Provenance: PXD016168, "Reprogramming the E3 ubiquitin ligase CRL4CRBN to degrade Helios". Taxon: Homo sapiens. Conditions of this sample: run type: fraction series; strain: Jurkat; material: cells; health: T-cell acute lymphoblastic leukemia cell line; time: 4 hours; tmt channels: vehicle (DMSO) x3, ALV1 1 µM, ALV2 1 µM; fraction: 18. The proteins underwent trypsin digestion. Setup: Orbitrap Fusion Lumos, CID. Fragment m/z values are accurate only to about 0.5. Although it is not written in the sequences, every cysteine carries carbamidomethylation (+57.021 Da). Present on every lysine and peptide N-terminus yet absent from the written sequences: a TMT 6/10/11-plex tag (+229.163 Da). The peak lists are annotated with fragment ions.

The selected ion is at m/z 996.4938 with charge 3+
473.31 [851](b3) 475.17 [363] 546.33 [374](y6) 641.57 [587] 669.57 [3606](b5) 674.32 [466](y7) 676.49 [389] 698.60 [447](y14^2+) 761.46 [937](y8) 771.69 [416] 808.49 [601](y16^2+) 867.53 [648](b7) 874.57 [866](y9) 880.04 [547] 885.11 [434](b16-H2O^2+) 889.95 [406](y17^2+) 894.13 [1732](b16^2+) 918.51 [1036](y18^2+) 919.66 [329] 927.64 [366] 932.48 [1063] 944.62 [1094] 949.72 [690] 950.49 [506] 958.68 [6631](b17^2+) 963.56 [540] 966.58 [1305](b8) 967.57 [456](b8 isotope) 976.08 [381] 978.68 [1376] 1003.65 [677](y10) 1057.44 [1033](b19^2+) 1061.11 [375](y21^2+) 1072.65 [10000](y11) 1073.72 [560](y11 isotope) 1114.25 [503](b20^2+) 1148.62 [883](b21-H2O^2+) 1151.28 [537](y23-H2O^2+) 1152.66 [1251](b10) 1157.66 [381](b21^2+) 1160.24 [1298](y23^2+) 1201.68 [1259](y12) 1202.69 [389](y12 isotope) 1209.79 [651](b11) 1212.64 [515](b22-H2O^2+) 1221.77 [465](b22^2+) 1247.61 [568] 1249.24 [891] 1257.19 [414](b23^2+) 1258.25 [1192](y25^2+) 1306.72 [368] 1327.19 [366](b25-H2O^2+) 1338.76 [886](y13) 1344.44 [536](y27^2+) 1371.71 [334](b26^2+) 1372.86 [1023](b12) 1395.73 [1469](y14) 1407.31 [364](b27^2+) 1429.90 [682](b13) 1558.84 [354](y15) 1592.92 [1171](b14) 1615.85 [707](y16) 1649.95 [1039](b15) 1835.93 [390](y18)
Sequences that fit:
1. ATAPVPTVGEGYGYGHES[Dehydrated]ELSQASAAAR (75%)
2. ATAPVPTVGEGYGYGHESE[Dehydrated]LSQASAAAR (15%)
Localization is not certain.